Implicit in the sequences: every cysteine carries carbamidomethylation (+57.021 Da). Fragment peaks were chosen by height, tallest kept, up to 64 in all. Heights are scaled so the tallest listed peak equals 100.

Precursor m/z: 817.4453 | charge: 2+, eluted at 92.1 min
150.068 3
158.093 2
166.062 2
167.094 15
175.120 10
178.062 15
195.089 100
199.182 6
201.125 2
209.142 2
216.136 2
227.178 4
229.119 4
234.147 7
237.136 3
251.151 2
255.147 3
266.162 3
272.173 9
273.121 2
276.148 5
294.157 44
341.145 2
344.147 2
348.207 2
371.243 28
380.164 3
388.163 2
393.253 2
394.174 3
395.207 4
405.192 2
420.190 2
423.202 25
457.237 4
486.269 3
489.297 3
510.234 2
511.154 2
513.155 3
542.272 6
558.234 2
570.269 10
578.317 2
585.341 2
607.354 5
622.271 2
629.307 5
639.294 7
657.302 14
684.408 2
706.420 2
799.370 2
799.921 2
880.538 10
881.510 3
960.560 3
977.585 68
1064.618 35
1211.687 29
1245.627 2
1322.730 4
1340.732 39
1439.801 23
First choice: GHVEFSPPVVVDVPR
Reliability: 99%
Close rivals: -
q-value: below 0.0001
Ion assignments: 175.120 = y1; 272.173 = y2; 371.243 = y3; 486.269 = y4; 585.341 = y5; 684.408 = y6; 880.538 = y8; 977.585 = y9; 489.297 = y9^2; 1064.618 = y10; 1211.687 = y11; 1340.732 = y12; 1439.801 = y13; 195.089 = b2; 294.157 = b3; 423.202 = b4; 570.269 = b5; 657.302 = b6; 158.093 = y1-NH3; 255.147 = y2-NH3; 960.560 = y9-NH3; 1322.730 = y12-H2O; 276.148 = b3-H2O; 405.192 = b4-H2O; 639.294 = b6-H2O; 1245.627 = b12-H2O; 167.094 = a2; 266.162 = a3; 395.207 = a4; 542.272 = a5; 629.307 = a6; 201.125 = internal VE-CO; 209.142 = internal HV-CO; 229.119 = internal VE; 237.136 = internal HV; 393.253 = internal PPVV; 607.354 = internal PPVVVD

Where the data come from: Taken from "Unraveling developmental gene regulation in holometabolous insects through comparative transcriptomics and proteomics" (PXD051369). Sample: Bombyx mori. Enzymatic digestion was performed using trypsin. MS/MS on Orbitrap Exploris 480, fragmentation by HCD.